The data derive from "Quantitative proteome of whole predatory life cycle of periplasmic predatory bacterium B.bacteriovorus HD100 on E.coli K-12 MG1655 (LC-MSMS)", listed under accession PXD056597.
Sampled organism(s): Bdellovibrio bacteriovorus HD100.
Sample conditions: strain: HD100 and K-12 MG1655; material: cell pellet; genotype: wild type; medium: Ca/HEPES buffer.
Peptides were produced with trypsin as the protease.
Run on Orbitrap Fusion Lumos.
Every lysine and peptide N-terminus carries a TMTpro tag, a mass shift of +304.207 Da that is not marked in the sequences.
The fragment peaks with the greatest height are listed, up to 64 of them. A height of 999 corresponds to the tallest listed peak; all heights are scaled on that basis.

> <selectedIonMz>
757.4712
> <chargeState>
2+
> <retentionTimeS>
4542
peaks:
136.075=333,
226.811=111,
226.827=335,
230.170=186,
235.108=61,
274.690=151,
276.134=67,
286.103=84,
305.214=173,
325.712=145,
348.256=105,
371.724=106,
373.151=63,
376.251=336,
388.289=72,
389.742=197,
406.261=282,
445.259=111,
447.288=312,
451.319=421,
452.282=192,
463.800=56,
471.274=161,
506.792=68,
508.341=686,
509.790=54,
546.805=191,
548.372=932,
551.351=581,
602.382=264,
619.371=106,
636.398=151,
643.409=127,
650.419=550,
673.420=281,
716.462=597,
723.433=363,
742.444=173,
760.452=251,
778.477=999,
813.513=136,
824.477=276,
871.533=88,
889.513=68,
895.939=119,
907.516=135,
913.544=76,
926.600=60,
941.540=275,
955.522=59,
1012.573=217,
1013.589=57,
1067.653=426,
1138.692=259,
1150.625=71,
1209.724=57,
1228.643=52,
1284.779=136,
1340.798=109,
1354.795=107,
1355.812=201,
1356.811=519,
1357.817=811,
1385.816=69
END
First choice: AAPVLGIALTQR - 0.90
Matched intensity: 14%
Measured neutral mass: 1512.928 Da
Order not shown by the fragments: P3-V4, L5-G6, A8-R12
Peak labels: 305.214 [intact tag], 348.256 [a1], 376.251 [b1], 447.288 [b2], 643.409 [b4], 813.513 [b6], 871.533 [y8], 926.600 [b7], 1067.653 [y10], 1138.692 [y11]
Further peaks fit a co-eluting peptide: FVVQYATDSMTSQGK/3 at m/z 757.40, with 451.319 [y1], 508.341 [y2], 551.351 [b2], 636.398 [y3], 650.419 [b3], 723.433 [y4], 778.477 [b4], 824.477 [y5], 941.540 [b5], 955.522 [y6], 1012.573 [b6], 1228.643 [b8]